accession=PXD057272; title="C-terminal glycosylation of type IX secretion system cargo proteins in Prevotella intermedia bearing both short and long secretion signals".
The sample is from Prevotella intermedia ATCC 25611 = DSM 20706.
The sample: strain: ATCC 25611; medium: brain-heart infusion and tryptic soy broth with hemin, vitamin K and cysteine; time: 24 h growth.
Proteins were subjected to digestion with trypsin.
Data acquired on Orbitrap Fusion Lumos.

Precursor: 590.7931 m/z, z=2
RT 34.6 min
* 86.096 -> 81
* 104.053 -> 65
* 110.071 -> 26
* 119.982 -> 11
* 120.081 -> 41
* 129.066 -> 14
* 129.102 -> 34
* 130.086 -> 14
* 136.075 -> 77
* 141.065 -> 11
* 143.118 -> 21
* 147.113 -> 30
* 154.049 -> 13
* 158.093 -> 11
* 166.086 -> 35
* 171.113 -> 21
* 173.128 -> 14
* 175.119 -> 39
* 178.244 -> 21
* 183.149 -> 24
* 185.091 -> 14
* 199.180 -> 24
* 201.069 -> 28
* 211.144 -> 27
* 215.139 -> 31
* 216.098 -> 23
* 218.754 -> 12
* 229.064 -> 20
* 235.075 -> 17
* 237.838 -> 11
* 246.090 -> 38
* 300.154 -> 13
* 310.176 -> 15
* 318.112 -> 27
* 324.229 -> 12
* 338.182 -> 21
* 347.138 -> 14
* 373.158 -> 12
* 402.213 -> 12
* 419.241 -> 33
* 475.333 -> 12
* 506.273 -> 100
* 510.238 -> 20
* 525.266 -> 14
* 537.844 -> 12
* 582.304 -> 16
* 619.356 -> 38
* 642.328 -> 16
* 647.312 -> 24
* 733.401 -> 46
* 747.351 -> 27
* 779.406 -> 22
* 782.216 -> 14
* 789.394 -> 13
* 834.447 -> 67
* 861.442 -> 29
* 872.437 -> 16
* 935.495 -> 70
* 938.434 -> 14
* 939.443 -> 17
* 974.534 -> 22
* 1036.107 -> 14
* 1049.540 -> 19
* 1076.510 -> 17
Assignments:
* 175.119 = y1 +R
* 419.241 = y3 +PF
* 506.273 = y4 +S
* 619.356 = y5 +L
* 733.401 = y6 +N
* 834.447 = y7 +T
* 935.495 = y8 +T
* 1049.540 = y9 +N
* 246.090 = b2 +MN
* 347.138 = b3 +T
* 158.093 = y1-NH3
* 402.213 = y3-NH3
* 229.064 = b2-NH3
* 185.091 = int SP
* 216.098 = int NT
* 86.096 = imm L/I
* 104.053 = imm M
* 120.081 = imm F
Interpretation: MNTTNLSPFR (almost certain)
Modifications: none
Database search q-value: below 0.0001
Observed mass: 1179.572 Da
Residues whose order the peaks leave open: P8-F9